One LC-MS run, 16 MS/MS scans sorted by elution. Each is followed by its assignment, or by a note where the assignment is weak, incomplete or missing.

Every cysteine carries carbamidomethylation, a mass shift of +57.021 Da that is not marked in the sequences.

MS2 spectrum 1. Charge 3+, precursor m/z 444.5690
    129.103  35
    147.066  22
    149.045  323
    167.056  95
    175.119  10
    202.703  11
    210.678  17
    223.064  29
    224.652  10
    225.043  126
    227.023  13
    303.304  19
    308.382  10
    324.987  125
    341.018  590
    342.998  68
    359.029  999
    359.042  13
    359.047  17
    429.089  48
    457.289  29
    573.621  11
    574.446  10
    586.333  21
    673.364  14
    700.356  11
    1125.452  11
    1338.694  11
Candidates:
- KTAEQTSEGRPK: 90%
Calculated monoisotopic mass: 1330.6841 Da
Mass error: +0.8 ppm
Explained intensity: 4%
Residues the ladder does not order: K1-T6, G9-K12
Peak annotations: 129.103 -> y1-H2O | 457.289 -> y4 | 586.333 -> y5 | 673.364 -> y6

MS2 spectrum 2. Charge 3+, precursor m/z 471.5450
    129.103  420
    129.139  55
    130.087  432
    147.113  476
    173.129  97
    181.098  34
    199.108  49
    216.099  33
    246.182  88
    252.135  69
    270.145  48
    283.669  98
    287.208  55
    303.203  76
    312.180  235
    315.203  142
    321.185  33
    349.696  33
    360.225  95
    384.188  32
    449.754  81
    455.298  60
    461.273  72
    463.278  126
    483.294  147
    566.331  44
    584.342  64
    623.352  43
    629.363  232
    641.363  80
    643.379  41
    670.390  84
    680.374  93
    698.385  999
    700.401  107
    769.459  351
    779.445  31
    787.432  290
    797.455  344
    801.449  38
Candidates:
- SLKGQCCDSTEK: 60%
- something else: 40%
Peak annotations: 147.113 -> y1 | 130.087 -> y1-NH3 | 129.103 -> y1-H2O | 173.129 -> a2

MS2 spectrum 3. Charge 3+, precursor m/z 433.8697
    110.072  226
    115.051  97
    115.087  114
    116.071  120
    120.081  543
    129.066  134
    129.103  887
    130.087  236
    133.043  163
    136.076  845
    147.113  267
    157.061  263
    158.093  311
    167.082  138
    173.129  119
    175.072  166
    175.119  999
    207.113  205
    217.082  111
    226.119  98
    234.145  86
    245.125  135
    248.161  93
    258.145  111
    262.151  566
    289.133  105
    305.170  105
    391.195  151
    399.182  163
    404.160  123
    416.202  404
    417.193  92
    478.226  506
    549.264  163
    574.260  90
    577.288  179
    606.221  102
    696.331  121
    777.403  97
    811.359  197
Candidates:
- AYQCSICNKR: 90%
Calculated monoisotopic mass: 1298.5860 Da
Mass error: +1.0 ppm
Explained intensity: 29%
Residues the ladder does not order: A1-C4, S5-I6, C7-K9
Peak annotations: 175.119 -> y1 | 136.076 -> imm. Y | 158.093 -> y1-NH3 | 207.113 -> a2 | 577.288 -> y4 | 133.043 -> imm. C(cam) | 777.403 -> y6
Probable second peptide in the scan: SDCKDFASESR/3 at m/z 434.52, with 262.151 -> y2 | 391.195 -> y3 | 478.226 -> y4 | 549.264 -> y5 | 606.221 -> b5 | 696.331 -> y6 | 811.359 -> y7

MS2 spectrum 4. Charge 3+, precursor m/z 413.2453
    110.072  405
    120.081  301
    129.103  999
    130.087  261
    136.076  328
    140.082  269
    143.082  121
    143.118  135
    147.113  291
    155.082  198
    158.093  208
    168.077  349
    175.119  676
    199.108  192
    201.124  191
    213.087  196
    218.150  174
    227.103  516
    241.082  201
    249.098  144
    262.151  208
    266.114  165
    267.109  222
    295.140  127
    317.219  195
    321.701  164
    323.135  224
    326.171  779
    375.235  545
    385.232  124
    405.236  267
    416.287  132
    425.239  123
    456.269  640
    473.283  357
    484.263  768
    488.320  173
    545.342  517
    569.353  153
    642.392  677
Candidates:
- KAALCAVHVIR: 60%
- something else: 40%
Peak annotations: 175.119 -> y1 | 110.072 -> imm. H | 158.093 -> y1-NH3
Probable second peptide in the scan: QGPGLLSR/2 at m/z 414.24, with 262.151 -> y2 | 375.235 -> y3 | 488.320 -> y4 | 545.342 -> y5 | 642.392 -> y6

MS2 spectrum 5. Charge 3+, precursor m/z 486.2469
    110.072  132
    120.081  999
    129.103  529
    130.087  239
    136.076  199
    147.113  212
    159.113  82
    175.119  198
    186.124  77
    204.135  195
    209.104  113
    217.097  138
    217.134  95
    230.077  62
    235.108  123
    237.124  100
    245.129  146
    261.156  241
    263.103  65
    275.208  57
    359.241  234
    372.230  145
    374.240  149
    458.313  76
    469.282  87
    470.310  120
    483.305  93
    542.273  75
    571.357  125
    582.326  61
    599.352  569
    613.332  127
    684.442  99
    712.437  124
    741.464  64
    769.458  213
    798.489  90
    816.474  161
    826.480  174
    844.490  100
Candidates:
- FDNTYSFVHAKK: 90%
Calculated monoisotopic mass: 1455.7147 Da
Mass error: +2.9 ppm
Explained intensity: 41%
Residues the ladder does not order: F1-D2, N3-Y5, S6-V8, H9-A10
Peak annotations: 120.081 -> imm. F | 129.103 -> y1-H2O | 130.087 -> y1-NH3 | 147.113 -> y1 | 136.076 -> imm. Y | 816.474 -> y7 | 110.072 -> imm. H | 235.108 -> a2 | 483.305 -> y4 | 263.103 -> b2 | 275.208 -> y2

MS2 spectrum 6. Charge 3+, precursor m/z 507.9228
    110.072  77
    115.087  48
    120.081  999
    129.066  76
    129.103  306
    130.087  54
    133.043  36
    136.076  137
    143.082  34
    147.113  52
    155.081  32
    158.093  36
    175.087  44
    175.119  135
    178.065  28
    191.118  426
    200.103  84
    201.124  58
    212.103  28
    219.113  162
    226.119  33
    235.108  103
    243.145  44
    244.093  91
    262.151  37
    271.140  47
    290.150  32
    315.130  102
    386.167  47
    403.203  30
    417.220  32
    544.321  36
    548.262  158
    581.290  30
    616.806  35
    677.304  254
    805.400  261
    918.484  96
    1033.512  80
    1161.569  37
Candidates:
- AFAAGADIKEMQNR: 99%
Calculated monoisotopic mass: 1520.7406 Da
Mass error: +3.9 ppm
Explained intensity: 74%
Residues the ladder does not order: A1-F2, G5-A6, Q12-N13
Peak annotations: 120.081 -> imm. F | 191.118 -> a2 | 805.400 -> y6 | 677.304 -> y5 | 219.113 -> b2 | 548.262 -> y4 | 175.119 -> y1 | 315.130 -> internal-AGAD | 918.484 -> y7 | 244.093 -> internal-GAD | 200.103 -> internal-AAG | 1033.512 -> y8 | 129.066 -> internal-AG | 115.087 -> internal-AA-CO | 271.140 -> internal-AAGA | 1161.569 -> y10 | 158.093 -> y1-NH3 | 616.806 -> y11²⁺ | 143.082 -> internal-AA | 290.150 -> b3 | 417.220 -> y3 | 403.203 -> y6²⁺ | 581.290 -> y10²⁺

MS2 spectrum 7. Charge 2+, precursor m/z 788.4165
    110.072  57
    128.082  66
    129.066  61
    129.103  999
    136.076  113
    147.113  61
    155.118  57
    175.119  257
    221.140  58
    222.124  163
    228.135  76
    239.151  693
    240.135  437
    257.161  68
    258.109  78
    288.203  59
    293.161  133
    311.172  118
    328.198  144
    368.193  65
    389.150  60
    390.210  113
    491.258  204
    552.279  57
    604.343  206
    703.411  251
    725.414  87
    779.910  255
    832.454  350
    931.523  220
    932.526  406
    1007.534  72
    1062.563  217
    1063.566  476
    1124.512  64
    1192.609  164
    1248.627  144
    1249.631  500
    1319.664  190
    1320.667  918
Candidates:
- QKAGEMVEVLTSQR: 99%
Calculated monoisotopic mass: 1574.8086 Da
Mass error: +6.2 ppm
Explained intensity: 44%
Residues the ladder does not order: Q1-K2, G4-E5, S12-Q13
Peak annotations: 239.151 -> b2-H2O | 240.135 -> b2-NH3 | 832.454 -> y7 | 175.119 -> y1 | 703.411 -> y6 | 931.523 -> y8 | 1062.563 -> y9 | 604.343 -> y5 | 491.258 -> y4 | 1319.664 -> y12 | 328.198 -> b3 | 1248.627 -> y11 | 311.172 -> b3-NH3 | 390.210 -> y3 | 258.109 -> internal-AGE | 257.161 -> b2 | 368.193 -> b4-NH3 | 129.066 -> internal-AG | 389.150 -> internal-AGEM

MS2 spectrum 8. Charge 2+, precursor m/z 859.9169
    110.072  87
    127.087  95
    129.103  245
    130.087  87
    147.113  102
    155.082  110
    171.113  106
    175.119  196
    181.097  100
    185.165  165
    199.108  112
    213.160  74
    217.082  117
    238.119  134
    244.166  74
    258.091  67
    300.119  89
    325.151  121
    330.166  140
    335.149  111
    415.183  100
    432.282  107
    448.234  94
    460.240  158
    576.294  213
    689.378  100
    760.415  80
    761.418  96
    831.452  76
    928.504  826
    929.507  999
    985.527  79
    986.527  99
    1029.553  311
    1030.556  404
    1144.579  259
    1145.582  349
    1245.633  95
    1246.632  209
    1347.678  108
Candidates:
- MSGPTTDTPAAIQICR: 99%
Calculated monoisotopic mass: 1717.8127 Da
Mass error: +3.8 ppm
Explained intensity: 41%
Residues the ladder does not order: M1-T5
Peak annotations: 928.504 -> y8 | 1145.582 -> y10 isotope | 1029.553 -> y9 | 1144.579 -> y10 | 576.294 -> y4 | 175.119 -> y1 | 335.149 -> y2 | 689.378 -> y5 | 415.183 -> internal-PTTD | 1245.633 -> y11 | 448.234 -> y3 | 760.415 -> y6 | 831.452 -> y7 | 258.091 -> b3-H2O

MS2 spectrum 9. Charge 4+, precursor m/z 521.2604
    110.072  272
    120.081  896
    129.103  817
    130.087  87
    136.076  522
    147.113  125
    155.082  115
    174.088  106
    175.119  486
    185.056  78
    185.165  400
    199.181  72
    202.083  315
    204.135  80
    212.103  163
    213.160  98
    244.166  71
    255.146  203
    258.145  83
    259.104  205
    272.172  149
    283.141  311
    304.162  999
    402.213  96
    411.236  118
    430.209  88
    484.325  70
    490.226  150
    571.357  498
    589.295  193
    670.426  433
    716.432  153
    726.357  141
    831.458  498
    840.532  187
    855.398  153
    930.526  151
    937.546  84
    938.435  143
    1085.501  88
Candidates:
- VLKPGGAFYFM(ox)EHVADER: 90%
Calculated monoisotopic mass: 2081.0040 Da
Mass error: +4.1 ppm
Explained intensity: 53%
Residues the ladder does not order: V1-L2, K3-M11, A15-D16
Peak annotations: 304.162 -> y2 | 120.081 -> imm. F | 136.076 -> imm. Y | 175.119 -> y1 | 185.165 -> a2 | 283.141 -> internal-PGGA | 110.072 -> imm. H | 589.295 -> y5 | 212.103 -> internal-PGG | 855.398 -> y7 | 490.226 -> y4 | 938.435 -> y8-CH4SO | 726.357 -> y6 | 155.082 -> internal-PG | 213.160 -> b2 | 1085.501 -> y9-CH4SO | 430.209 -> internal-PGGAF

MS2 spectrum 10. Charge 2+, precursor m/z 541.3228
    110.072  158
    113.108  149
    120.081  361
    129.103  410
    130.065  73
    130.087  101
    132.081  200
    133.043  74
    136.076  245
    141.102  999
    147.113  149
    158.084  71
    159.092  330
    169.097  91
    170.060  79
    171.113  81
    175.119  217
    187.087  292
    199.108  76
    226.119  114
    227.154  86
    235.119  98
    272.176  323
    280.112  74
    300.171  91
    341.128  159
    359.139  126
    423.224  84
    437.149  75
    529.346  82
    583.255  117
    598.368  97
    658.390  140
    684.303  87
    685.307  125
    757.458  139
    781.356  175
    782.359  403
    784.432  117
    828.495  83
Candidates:
- VGPAVELALGR: 99%
Calculated monoisotopic mass: 1080.6291 Da
Mass error: +1.8 ppm
Explained intensity: 15%
Residues the ladder does not order: V1-P3, L7-G10
Peak annotations: 129.103 -> a2 | 175.119 -> y1 | 658.390 -> y6 | 757.458 -> y7 | 828.495 -> y8 | 529.346 -> y5
Probable second peptide in the scan: LWPTCFEK/2 at m/z 540.76, with 147.113 -> y1 | 300.171 -> b2 | 423.224 -> y3 | 583.255 -> y4 | 684.303 -> y5 | 781.356 -> y6

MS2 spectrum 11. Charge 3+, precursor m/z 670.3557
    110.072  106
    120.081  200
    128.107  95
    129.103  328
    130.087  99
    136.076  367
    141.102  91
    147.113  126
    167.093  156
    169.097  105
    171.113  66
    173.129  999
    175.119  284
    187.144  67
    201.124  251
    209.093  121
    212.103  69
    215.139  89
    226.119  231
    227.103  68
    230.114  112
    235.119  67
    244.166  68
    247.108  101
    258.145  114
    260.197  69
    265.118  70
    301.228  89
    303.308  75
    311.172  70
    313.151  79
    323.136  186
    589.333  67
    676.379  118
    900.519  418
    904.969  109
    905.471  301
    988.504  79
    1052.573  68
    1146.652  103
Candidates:
- TVGATVEFTVGDRPVTGFR: 60%
- something else: 40%
Peak annotations: 173.129 -> a2 | 175.119 -> y1 | 201.124 -> b2 | 120.081 -> imm. F | 676.379 -> y6 | 258.145 -> b3 | 230.114 -> internal-GAT | 904.969 -> y17²⁺ | 311.172 -> b4-H2O | 212.103 -> internal-GAT-H2O

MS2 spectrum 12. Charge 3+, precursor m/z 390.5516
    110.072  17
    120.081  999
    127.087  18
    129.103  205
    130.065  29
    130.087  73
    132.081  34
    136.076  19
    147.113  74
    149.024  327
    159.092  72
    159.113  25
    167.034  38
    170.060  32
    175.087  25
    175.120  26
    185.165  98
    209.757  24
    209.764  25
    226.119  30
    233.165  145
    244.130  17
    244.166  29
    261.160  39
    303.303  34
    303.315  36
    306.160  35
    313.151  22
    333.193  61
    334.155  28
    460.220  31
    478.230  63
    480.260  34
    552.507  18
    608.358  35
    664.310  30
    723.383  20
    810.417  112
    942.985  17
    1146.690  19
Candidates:
- FLVSDKFWK: 99%
Calculated monoisotopic mass: 1168.6281 Da
Mass error: +4.2 ppm
Explained intensity: 67%
Residues the ladder does not order: F1-L2
Peak annotations: 120.081 -> imm. F | 129.103 -> y1-H2O | 233.165 -> a2 | 810.417 -> y6 | 147.113 -> y1 | 130.087 -> y1-NH3 | 159.092 -> imm. W | 478.230 -> internal-SDKF | 333.193 -> y2 | 261.160 -> b2 | 608.358 -> y4 | 306.160 -> internal-FW-CO | 480.260 -> y3 | 334.155 -> internal-FW | 723.383 -> y5 | 244.130 -> internal-DK

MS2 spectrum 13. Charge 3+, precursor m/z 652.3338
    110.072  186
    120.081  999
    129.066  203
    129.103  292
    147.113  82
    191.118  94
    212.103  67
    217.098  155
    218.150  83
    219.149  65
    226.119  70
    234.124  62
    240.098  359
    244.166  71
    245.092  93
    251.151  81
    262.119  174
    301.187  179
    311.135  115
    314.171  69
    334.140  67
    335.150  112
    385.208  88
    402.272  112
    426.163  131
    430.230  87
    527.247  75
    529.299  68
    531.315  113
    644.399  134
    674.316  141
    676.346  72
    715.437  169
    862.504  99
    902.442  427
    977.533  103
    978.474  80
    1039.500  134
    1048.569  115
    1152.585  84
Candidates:
- FNVNNTILHPEIVECR: 90%
Calculated monoisotopic mass: 1953.9731 Da
Mass error: +3.3 ppm
Explained intensity: 40%
Residues the ladder does not order: F1-N2, V3-I7, P10-E11, I12-E14, C15-R16
Peak annotations: 120.081 -> imm. F | 902.442 -> y7 | 110.072 -> imm. H | 262.119 -> b2 | 1039.500 -> y8 | 335.150 -> y2 | 245.092 -> b2-NH3 | 1152.585 -> y9 | 676.346 -> y5 | 234.124 -> a2

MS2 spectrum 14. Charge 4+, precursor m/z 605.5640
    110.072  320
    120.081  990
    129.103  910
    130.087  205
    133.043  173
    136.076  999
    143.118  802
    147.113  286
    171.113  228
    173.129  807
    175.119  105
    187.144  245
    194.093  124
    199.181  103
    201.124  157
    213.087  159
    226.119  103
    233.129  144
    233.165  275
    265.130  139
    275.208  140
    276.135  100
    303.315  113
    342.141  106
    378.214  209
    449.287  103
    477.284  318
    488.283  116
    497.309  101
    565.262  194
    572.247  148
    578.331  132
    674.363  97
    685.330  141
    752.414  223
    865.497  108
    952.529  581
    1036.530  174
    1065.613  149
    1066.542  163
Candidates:
- AVTGYKDPYSGNTISLFQAMKK: 90%
Calculated monoisotopic mass: 2418.2253 Da
Mass error: +0.6 ppm
Explained intensity: 67%
Residues the ladder does not order: A1-V2, T3-T13, F17-Q18, A19-M20
Peak annotations: 136.076 -> imm. Y | 120.081 -> imm. F | 129.103 -> y1-H2O | 173.129 -> internal-VT-CO | 143.118 -> a2 | 952.529 -> y8 | 477.284 -> y4 | 147.113 -> y1 | 171.113 -> b2 | 752.414 -> y6 | 130.087 -> y1-NH3 | 213.087 -> internal-DP | 201.124 -> internal-VT | 1065.613 -> y9 | 275.208 -> y2 | 865.497 -> y7 | 276.135 -> internal-FQ

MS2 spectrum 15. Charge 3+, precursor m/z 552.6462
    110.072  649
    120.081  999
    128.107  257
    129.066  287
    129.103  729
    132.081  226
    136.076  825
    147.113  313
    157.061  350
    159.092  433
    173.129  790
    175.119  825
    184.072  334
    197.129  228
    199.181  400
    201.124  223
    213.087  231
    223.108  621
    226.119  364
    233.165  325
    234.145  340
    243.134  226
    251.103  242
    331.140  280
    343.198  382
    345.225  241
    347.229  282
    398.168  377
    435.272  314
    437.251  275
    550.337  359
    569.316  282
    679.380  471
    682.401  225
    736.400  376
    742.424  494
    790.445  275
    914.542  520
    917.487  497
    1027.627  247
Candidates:
- AIIHVSDIQELYVR: 90%
Calculated monoisotopic mass: 1654.9043 Da
Mass error: +7.5 ppm
Explained intensity: 25%
Residues the ladder does not order: A1-H4, V5-D7, I8-Q9, Y12-V13
Peak annotations: 175.119 -> y1 | 136.076 -> imm. Y | 110.072 -> imm. H | 679.380 -> y5 | 736.400 -> b7 | 550.337 -> y4 | 435.272 -> b4 | 437.251 -> y3

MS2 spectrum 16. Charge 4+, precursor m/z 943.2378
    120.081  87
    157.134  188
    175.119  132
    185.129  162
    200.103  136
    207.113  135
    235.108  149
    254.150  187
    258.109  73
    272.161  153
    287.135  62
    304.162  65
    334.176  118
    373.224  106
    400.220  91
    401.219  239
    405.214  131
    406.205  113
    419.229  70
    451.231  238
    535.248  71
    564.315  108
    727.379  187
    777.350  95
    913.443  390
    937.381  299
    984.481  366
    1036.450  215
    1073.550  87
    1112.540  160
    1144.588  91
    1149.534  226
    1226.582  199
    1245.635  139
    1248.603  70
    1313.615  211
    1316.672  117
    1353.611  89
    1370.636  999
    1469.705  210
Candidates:
- LSQALGNITVVQKGEQDLISNGQQVLVCNQEGSSR: 90%
Calculated monoisotopic mass: 3768.9065 Da
Mass error: +4.1 ppm
Explained intensity: 19%
Residues the ladder does not order: L1-A4, L5-Q24, N29-Q30, G32-S34
Peak annotations: 937.381 -> y8 | 1149.534 -> y10 | 1036.450 -> y9 | 175.119 -> y1 | 406.205 -> y4 | 777.350 -> y7 | 400.220 -> b4 | 535.248 -> y5 | 1248.603 -> y11

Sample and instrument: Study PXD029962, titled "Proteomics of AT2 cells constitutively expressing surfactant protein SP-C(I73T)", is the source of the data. The sample analysed here came from Mus musculus. Proteomic comparison of isolated lung alveolar type 2 cells from postnatal day 21 mice. Mice carry the surfactant protein C I73T knock-in mutation, with or without AT2-specific Emc3 deletion, and are compared with controls. The aim is to see how Emc3 loss changes the proteome altered by the mutation. Digested with trypsin. These are HCD spectra acquired on Q Exactive HF.